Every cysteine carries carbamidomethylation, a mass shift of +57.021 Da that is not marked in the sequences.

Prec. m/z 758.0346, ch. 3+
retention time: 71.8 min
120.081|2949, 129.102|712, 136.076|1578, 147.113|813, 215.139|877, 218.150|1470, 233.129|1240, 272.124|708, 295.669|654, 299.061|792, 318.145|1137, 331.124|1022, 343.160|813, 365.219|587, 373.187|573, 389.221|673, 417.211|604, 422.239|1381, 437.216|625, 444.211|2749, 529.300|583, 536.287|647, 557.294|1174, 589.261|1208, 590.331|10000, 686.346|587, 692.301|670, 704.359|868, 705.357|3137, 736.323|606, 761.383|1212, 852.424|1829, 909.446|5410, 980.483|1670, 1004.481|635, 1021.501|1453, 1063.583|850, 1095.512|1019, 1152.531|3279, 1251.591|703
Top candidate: LTNDIFGPYVGDAGFDPAGFAK, probability 0.99
Modifications: none | Formula: C106H150N24O32 | Precursor mass error: -1.2 ppm | Bond coverage: 17 of 21 | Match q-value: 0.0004 | Observed mass: 2271.082 Da | Termini: one end was not made by the enzyme | Order not fixed by the main ion series: L1-T2, N3-D4, P8-Y9, P17-A18
Labelled peaks: 147.113 y1, 218.150 y2, 365.219 y3, 422.239 y4, 590.331 y6, 295.669 y6^2, 705.357 y7, 852.424 y8, 909.446 y9, 980.483 y10, 1095.512 y11, 1152.531 y12, 1251.591 y13, 215.139 b2, 444.211 b4, 557.294 b5, 704.359 b6, 761.383 b7, 1021.501 b9, 129.102 y1-H2O, 686.346 b6-H2O, 1004.481 b9-NH3, 529.300 a5, 272.124 int VGD, 318.145 int GPY, 331.124 int TND, 343.160 int NDI, 373.187 int PAGF, 417.211 int GPYV, 120.081 imm. F, 136.076 imm. Y

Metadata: Peptides were produced with trypsin as the protease. Peptides were fragmented with HCD.